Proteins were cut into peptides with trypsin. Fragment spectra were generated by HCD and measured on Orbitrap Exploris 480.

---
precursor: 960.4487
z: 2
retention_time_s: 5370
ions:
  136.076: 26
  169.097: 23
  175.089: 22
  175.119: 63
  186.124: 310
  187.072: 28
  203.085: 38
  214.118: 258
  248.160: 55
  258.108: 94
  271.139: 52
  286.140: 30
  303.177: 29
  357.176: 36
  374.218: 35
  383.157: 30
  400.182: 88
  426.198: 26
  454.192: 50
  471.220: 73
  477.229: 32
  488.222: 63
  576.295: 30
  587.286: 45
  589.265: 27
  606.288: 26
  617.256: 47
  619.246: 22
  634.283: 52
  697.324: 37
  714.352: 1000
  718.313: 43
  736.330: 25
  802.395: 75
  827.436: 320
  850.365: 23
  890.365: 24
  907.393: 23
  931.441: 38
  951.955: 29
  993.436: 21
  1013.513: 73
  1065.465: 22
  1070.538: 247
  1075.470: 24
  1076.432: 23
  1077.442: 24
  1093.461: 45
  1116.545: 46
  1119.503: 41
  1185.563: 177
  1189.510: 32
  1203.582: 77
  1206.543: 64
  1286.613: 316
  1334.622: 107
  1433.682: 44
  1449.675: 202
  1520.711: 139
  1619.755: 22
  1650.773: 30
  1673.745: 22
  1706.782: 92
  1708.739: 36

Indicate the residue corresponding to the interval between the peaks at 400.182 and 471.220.
Delta = 71.038; match: alanine (A) (residue mass 71.037).

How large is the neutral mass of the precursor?
The expression (m/z − 1.00728) × 2 evaluates to 1918.883 Da.

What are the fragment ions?
m/z 175.119: y1
m/z 303.177: y2
m/z 374.218: y3
m/z 714.352: y6
m/z 827.436: y7
m/z 1013.513: y8
m/z 1070.538: y9
m/z 1185.563: y10
m/z 1286.613: y11
m/z 1449.675: y12
m/z 1520.711: y13
m/z 1706.782: y15
m/z 214.118: b2
m/z 271.139: b3
m/z 400.182: b4
m/z 471.220: b5
m/z 634.283: b6
m/z 1093.461: b10
m/z 1206.543: b11
m/z 697.324: y6-NH3
m/z 383.157: b4-NH3
m/z 454.192: b5-NH3
m/z 617.256: b6-NH3
m/z 1076.432: b10-NH3
m/z 1189.510: b11-NH3
m/z 186.124: a2
m/z 606.288: a6
m/z 1065.465: a10
m/z 187.072: int(GE)
m/z 258.108: int(GEA)
m/z 286.140: int(VGE)
m/z 357.176: int(VGEA)
m/z 136.076: Imm-Y
m/z 1077.442: b10-NH3 13C

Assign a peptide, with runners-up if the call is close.
NVGEAYTDGWLPENAQR [0.99]

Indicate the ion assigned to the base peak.
Identity of m/z 714.352: y6 - the last 6 residues (PENAQR), charge 1+.